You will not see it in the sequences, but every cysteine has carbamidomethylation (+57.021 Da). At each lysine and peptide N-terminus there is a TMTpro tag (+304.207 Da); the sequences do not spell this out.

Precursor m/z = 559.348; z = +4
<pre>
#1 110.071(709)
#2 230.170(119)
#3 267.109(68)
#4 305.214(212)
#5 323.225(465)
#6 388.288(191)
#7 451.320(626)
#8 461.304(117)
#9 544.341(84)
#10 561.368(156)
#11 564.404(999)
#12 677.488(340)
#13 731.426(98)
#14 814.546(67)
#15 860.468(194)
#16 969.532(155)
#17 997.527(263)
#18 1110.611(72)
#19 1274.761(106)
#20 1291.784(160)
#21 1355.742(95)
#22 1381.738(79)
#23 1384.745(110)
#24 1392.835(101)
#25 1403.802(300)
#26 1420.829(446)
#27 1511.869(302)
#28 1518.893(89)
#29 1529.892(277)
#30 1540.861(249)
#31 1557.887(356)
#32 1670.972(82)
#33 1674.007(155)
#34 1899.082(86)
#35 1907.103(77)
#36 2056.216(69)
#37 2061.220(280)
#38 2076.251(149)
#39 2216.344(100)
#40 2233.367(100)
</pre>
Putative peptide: QKPSLEEHIIK (0.99)
Modifications: only the fixed ones | Intensity explained: 59% | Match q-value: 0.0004 | Source protein: Kinectin 1 (Ktn1, A0A8I6A4W2) | Stretches of unproven order: Q1-E6
Fragment assignments:
110.071 → imm(H)
267.109 → EH internal
305.214 → tag ion
451.320 → y1+
564.404 → y2+
677.488 → y3+
814.546 → y4+
1274.761 → b6-NH3+
1291.784 → b6+
1392.835 → a7+
1403.802 → b7-NH3+
1420.829 → b7+
1529.892 → a8+
1540.861 → b8-NH3+
1557.887 → b8+
1670.972 → b9+

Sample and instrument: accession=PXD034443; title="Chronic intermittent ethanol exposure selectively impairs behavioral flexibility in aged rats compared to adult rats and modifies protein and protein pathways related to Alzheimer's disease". Organism: Rattus norvegicus. Experimental condition: material: hippocampus; time: young adult (8 weeks old at start); tmt mix: ethanol gavage and water gavage rats; fraction: 7. Protein cleavage by trypsin. MS used: Q Exactive HF.